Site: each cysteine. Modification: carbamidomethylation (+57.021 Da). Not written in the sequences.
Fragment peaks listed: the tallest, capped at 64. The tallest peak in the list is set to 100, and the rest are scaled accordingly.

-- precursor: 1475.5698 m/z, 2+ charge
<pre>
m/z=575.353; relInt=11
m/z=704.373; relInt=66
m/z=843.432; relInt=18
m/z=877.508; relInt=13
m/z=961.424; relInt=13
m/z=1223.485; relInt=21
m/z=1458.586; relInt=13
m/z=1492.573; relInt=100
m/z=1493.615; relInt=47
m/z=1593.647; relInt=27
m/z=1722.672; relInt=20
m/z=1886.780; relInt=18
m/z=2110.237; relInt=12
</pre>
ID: YEGCGGNVNNYETPGDCGQNCNVDEK 0.60
Fragment matches: 1223.485 is y10; 1458.586 is b13; 1492.573 is y13; 1593.647 is y14; 1722.672 is y15

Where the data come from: The protease used was trypsin. Fragmentation = HCD.